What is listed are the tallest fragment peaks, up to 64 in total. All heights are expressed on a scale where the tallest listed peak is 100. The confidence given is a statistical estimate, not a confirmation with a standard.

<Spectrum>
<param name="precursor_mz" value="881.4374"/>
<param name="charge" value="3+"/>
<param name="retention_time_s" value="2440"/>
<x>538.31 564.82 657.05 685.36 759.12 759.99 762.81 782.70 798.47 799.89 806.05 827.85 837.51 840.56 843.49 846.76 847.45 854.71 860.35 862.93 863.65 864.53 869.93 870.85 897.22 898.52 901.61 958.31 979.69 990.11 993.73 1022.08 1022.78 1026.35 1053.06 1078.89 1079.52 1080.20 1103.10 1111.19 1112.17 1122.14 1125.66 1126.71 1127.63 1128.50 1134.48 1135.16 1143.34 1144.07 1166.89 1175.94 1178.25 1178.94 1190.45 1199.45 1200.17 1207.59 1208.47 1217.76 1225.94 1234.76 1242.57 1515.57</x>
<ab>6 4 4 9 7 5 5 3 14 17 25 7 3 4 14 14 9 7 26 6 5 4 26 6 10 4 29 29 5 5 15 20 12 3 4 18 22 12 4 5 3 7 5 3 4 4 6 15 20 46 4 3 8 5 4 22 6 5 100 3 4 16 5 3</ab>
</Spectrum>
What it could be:
1. NLEENGAIFHSTSDTEVLM[Oxidation]HLIR | 99%
Modifications: oxidation on M19 | Chemical formula: C113H180N32O39S | Calculated mass: 2641.2806 Da | Mass error: +3.7 ppm | Intensity explained: 52% | Protein match: Amidophosphoribosyltransferase (purF, A0A2T5IIH2) | Species: Trichococcus patagoniensis | Observed mass: 2641.290 Da
Peak assignments:
538.31 → y4
685.36 → y5
798.47 → y6
1127.63 → y9
1242.57 → y10
827.85 → y14^2
901.61 → y15^2
958.31 → y16^2
993.73 → y17^2
1022.08 → y18^2
1079.52 → y19^2
1143.34 → y20^2
1208.47 → y21^2
806.05 → y21^3
843.49 → y22^3
1125.66 → b10
1515.57 → b14
979.69 → b18^2
1053.06 → b19^2
1178.25 → b21^2
1234.76 → b22^2
799.89 → b15-H2O^2 or y21-H2O^3
1126.71 → b10+i

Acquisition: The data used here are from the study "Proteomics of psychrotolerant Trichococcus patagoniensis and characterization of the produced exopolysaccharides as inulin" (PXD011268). In terms of species, the sample is from Trichococcus patagoniensis. Conditions of this sample: strain: DSM 18806T; material: cells; treatment: growth at 30 °C; extract: French press lysate, in-gel tryptic digest; fraction: gel slice b. Enzyme: trypsin. The instrument was LTQ Orbitrap, and the fragmentation method was CID. MS2 resolution: low (0.5 m/z tolerance).